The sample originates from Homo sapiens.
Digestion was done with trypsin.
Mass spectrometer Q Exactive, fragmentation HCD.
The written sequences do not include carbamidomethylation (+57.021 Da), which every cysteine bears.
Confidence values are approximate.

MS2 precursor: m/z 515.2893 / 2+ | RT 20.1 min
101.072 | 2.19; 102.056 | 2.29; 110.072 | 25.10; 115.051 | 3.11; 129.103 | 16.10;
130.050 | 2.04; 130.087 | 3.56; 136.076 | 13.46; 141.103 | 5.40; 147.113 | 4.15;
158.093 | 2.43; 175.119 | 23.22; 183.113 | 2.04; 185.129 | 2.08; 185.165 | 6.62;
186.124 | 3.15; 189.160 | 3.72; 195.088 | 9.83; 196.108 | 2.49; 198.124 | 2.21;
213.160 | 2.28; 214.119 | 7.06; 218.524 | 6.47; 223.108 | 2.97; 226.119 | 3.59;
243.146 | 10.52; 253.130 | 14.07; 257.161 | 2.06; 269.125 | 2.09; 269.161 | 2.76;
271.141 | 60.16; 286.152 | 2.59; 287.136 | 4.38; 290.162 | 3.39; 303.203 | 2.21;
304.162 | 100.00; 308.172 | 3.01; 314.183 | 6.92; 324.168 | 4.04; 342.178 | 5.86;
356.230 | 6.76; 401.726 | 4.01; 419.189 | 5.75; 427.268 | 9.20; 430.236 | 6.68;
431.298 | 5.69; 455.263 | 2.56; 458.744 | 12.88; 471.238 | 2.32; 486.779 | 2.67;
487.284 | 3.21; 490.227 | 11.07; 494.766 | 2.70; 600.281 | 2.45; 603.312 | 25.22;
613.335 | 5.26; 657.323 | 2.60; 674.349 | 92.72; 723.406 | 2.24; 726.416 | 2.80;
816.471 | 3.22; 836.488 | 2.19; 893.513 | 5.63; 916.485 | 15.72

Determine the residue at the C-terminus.
Arginine (R).

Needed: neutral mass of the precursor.
In daltons, 1028.564, from (m/z − 1.00728) × 2.

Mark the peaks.
  175.12 y1
  304.16 y2
  419.19 y3
  490.23 y4
  603.31 y5
  674.35 y6
  916.49 y7
  458.74 y7++
  356.23 b2
  427.27 b3
  726.42 b6
  158.09 y1-NH3
  286.15 y2-H2O
  287.14 y2-NH3
  657.32 y6-NH3
  185.13 internal AL
  314.18 internal K(gg)A
  102.06 imm. E

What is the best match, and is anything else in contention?
1. IK(gg)ALADER 99%